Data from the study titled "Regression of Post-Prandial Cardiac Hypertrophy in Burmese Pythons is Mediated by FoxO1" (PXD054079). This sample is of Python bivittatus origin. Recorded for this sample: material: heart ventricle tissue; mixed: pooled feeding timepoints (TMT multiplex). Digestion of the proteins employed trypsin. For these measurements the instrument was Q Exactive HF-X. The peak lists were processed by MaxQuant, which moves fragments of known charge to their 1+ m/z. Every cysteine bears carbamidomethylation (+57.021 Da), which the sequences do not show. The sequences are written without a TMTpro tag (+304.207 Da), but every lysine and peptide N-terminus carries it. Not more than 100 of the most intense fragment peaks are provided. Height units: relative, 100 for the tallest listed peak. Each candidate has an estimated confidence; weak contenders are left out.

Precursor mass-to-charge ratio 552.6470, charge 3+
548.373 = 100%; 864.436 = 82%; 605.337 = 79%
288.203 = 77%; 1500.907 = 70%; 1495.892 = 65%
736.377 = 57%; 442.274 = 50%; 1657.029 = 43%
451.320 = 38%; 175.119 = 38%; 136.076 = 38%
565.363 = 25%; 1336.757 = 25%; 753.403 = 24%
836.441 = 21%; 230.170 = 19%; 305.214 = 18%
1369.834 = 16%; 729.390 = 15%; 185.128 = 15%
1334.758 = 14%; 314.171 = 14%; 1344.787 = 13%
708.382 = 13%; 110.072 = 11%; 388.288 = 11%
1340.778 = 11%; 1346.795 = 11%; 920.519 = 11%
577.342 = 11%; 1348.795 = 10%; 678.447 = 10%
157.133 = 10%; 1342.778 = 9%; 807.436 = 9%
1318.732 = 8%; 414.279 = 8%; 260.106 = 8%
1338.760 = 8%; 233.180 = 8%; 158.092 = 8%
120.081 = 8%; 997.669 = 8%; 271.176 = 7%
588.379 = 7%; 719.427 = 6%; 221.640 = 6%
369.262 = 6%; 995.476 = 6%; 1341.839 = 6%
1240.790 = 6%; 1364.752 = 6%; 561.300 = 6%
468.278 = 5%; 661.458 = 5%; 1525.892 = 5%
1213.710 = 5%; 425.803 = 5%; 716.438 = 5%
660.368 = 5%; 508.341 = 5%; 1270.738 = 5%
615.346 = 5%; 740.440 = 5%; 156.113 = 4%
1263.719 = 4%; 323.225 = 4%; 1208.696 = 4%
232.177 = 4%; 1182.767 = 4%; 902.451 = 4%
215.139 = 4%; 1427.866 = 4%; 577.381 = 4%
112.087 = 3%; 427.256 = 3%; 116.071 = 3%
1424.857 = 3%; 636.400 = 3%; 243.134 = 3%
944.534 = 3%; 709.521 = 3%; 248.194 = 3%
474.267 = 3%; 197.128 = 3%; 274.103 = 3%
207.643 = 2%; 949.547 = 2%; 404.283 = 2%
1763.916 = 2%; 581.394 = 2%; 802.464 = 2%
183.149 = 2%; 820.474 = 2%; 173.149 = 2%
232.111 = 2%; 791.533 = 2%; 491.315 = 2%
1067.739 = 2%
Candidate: HYMQMLPK
Confidence in the match: 99%
PTMs: only the fixed ones | Molecular formula: C63[13C]14H124N14[15N]4O17S2 | Calculated monoisotopic mass: 1654.9184 Da | Error: +0.4 ppm | Explained intensity: 40% | Bonds covered: 7 of 7 | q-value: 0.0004 | Organism: Python bivittatus | Observed mass: 1654.919 Da
Fragment ions: 110.072 immonium H; 136.076 immonium Y; 221.640 b1++; 305.214 cleaved tag; 414.279 a1; 442.274 b1; 451.320 y1; 548.373 y2; 577.342 a2; 605.337 b2; 661.458 y3; 708.382 a3; 736.377 b3; 836.441 a4; 864.436 b4; 995.476 b5